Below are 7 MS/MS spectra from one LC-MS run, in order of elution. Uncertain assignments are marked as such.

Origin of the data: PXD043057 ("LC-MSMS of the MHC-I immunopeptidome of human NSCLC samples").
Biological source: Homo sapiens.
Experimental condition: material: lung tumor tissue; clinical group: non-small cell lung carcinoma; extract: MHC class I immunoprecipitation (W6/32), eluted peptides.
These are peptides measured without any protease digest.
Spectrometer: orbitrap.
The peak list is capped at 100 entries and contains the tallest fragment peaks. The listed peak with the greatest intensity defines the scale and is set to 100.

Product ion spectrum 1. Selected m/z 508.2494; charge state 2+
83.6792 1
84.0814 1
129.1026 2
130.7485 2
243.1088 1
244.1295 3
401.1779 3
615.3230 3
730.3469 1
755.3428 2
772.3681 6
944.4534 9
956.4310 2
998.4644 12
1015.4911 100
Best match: REDSQRPGA (prob. 0.90)
Calculated mass: 1014.4843 Da
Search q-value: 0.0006
Peak identities:
m/z 244.1295: y(3)+
m/z 401.1779: b(3)+
m/z 615.3230: y(6)+
m/z 730.3469: y(7)+
m/z 755.3428: b(6)-NH3+
m/z 772.3681: b(6)+
m/z 1015.4911: precursor+

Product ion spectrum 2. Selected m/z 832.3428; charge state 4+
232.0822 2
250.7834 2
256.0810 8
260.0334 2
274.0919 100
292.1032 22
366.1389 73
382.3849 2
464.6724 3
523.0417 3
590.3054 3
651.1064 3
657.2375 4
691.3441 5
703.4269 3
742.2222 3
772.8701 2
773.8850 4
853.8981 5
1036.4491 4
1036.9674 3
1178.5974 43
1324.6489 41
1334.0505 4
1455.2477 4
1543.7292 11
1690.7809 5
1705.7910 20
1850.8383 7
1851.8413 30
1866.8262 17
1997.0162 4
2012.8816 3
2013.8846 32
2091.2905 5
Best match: no peptide assigned

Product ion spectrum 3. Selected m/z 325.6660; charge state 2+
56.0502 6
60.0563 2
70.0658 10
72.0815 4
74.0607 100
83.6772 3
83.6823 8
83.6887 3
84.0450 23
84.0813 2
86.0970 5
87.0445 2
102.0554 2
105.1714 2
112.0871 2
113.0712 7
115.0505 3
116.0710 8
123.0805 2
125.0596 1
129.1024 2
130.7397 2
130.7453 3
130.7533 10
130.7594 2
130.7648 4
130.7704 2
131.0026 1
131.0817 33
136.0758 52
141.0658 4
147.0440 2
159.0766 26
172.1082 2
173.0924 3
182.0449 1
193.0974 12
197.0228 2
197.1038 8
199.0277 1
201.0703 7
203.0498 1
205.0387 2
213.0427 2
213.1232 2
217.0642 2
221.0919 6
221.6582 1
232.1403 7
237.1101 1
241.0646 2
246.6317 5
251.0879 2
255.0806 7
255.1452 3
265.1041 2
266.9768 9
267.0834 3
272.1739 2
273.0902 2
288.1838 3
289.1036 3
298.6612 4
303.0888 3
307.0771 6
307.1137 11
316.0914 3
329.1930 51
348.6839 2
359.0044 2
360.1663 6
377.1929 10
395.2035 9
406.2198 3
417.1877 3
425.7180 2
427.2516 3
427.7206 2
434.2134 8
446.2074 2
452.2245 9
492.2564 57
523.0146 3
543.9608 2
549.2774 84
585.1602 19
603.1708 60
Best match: no reliable match

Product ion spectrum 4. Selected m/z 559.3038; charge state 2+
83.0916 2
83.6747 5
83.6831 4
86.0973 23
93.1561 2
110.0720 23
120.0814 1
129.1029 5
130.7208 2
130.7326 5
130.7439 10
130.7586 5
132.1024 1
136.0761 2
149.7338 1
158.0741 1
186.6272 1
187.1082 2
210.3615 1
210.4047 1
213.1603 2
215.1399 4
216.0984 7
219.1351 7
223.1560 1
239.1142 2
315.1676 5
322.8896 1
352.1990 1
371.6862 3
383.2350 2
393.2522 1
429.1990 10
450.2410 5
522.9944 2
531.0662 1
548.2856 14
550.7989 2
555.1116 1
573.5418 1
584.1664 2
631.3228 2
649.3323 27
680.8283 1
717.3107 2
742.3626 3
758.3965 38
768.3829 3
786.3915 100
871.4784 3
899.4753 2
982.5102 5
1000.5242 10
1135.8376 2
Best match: RLYDTHITV (prob. 0.90)
Calculated mass: 1116.5928 Da
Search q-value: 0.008
Taxon: Homo sapiens
Peak identities:
m/z 86.0973: imm. L/I
m/z 110.0720: imm. H
m/z 136.0761: imm. Y
m/z 215.1399: internal IT
m/z 219.1351: y(2)+
m/z 239.1142: internal TH
m/z 352.1990: internal THI
m/z 450.2410: b(7)++
m/z 548.2856: b(4)+
m/z 631.3228: b(5)-H2O+
m/z 649.3323: b(5)+
m/z 758.3965: a(6)+
m/z 768.3829: b(6)-H2O+
m/z 786.3915: b(6)+
m/z 871.4784: a(7)+
m/z 899.4753: b(7)+
m/z 982.5102: b(8)-H2O+
m/z 1000.5242: b(8)+

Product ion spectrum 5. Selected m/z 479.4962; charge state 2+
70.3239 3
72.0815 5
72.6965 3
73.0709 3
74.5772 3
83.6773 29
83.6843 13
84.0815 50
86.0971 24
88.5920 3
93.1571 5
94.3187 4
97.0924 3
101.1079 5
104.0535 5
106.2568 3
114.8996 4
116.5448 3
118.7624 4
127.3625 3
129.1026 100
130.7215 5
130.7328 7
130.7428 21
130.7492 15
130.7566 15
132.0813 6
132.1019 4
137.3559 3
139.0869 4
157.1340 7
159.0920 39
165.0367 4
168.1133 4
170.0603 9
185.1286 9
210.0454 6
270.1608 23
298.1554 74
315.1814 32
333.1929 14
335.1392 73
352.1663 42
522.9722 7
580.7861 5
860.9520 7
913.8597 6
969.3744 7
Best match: no peptide assigned

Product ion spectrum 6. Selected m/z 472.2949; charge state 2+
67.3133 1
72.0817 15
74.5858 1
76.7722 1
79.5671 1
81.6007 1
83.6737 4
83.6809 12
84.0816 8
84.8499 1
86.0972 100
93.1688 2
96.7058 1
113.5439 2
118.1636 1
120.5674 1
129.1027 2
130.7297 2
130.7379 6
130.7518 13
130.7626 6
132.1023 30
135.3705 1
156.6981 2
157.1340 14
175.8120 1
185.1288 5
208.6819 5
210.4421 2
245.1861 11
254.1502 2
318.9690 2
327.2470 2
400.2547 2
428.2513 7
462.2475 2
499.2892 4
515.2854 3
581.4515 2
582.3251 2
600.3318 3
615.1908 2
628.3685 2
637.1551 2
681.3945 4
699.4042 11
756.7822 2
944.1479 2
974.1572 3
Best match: ALDKATVLL (prob. 0.95)
Calculated mass: 942.5750 Da
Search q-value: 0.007
Taxon: Homo sapiens
Peak identities:
m/z 72.0817: imm. V
m/z 84.0816: imm. K-NH3
m/z 86.0972: imm. L/I
m/z 132.1023: y(1)+
m/z 157.1340: a(2)+
m/z 185.1288: b(2)+
m/z 245.1861: y(2)+
m/z 400.2547: a(4)+
m/z 428.2513: b(4)+
m/z 499.2892: b(5)+
m/z 582.3251: b(6)-H2O+
m/z 600.3318: b(6)+
m/z 681.3945: b(7)-H2O+
m/z 699.4042: b(7)+

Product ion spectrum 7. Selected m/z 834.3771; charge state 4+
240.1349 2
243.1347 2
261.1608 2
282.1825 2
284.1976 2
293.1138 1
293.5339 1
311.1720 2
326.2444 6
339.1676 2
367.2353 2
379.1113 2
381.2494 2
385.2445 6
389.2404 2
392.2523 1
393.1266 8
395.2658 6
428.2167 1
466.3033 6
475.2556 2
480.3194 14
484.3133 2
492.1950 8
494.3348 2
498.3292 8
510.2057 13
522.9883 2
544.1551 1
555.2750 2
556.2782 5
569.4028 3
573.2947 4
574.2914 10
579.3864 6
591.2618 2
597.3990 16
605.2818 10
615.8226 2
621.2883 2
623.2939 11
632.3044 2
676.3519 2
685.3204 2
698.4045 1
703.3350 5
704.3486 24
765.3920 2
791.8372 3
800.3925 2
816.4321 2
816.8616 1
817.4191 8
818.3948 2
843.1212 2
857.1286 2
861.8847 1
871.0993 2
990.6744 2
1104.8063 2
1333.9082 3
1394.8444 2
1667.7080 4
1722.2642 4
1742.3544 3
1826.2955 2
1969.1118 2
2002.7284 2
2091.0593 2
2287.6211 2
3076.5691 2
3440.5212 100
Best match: no reliable match